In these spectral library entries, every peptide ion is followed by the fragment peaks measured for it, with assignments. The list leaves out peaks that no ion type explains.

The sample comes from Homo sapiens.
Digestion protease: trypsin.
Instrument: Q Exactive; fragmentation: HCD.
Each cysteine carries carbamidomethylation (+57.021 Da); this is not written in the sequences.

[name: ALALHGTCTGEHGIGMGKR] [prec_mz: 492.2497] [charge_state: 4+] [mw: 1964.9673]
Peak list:
102.055; 332 "Imm-E"
110.071; 6567 "Imm-H"
133.043; 399 "Imm-C(cam)"
157.133; 10000 "a2"
175.119; 2015 "y1"
185.128; 2491 "b2"
195.087; 923 "int HG"
223.155; 379 "int LH-CO"
251.150; 1179 "int LH"
256.165; 342 "b3"
322.187; 1603 "int ALH"
360.234; 630 "y3"
428.234; 2130 "y8++"
521.270; 462 "y10++"
533.248; 6509 "y15+++"
548.296; 3113 "y5"
570.941; 653 "y16+++"
571.276; 759 "y16+++ 13C"
571.790; 715 "y11++"
594.622; 2363 "y17+++"
632.317; 863 "y18+++"
651.804; 582 "y12++"
652.306; 603 "y12++ 13C"
661.381; 1346 "y6"
702.326; 829 "y13++"
718.401; 4709 "y7"
721.834; 984 "y14-H2O++"
730.839; 5215 "y14++"
790.365; 498 "y15-H2O++"
799.368; 1731 "y15++"
855.462; 1506 "y8"
1041.523; 478 "y10"
1142.571; 437 "y11"
P(correct): 99%

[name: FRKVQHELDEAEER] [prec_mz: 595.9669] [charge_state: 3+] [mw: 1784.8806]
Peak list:
102.055; 604 "Imm-E"
110.071; 2866 "Imm-H"
120.081; 1074 "Imm-F"
175.119; 2094 "y1"
249.097; 584 "int HE-H2O"
267.108; 735 "int HE"
287.149; 805 "b2-NH3"
304.160; 3527 "y2"
389.726; 799 "b6-H2O++"
390.218; 991 "b6-NH3++"
398.731; 7180 "b6++"
433.203; 497 "y3"
454.247; 935 "b7-H2O++"
454.740; 1109 "b7-NH3++"
463.252; 8131 "b7++"
504.240; 2294 "y4"
519.794; 2693 "b8++"
531.338; 623 "b4"
564.250; 1333 "y9++"
577.307; 2538 "b9++"
589.962; 1866 "prec-H2O+++"
590.293; 2849 "prec-NH3+++"
615.272; 747 "y5-H2O"
631.401; 362 "a5"
633.281; 4319 "y5"
641.828; 1255 "b10++"
659.397; 1988 "b5"
677.348; 881 "b11++"
741.865; 1592 "b12++"
748.308; 7516 "y6"
768.463; 496 "a6"
796.451; 918 "b6"
861.391; 10000 "y7"
925.496; 410 "b7"
972.424; 874 "y8-H2O"
990.434; 5491 "y8"
1127.491; 691 "y9"
P(correct): 99%

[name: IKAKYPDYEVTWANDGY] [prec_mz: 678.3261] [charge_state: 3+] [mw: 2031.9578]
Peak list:
102.055; 499 "Imm-E"
136.075; 10000 "Imm-Y"
159.091; 5942 "Imm-W"
182.081; 7944 "y1"
186.087; 622 "int AN"
200.139; 940 "int KA"
201.123; 632 "int VT"
213.087; 984 "int PD"
230.077; 1769 "int ND"
239.102; 3625 "y2"
242.186; 1012 "b2"
258.123; 598 "int WA"
260.139; 1179 "int TW-CO"
287.098; 583 "int NDG"
288.133; 1560 "int TW"
293.113; 625 "int YE"
301.114; 559 "int AND"
313.222; 474 "b3"
336.118; 577 "y3-H2O"
354.129; 752 "y3"
376.149; 966 "int YPD"
441.317; 554 "b4"
450.162; 443 "y4-H2O"
487.190; 496 "int WAND"
505.191; 1404 "int PDYE"
554.785; 863 "b9++"
586.369; 784 "b5-H2O"
604.261; 1048 "int PDYEV"
604.320; 777 "b10++"
604.380; 1250 "b5"
645.838; 825 "b11-H2O++"
654.844; 934 "b11++"
705.305; 445 "int PDYEVT"
979.524; 546 "b8"
1108.564; 1395 "b9"
1207.631; 1050 "b10"
1290.672; 932 "b11-H2O"
1308.682; 992 "b11"
P(correct): 99%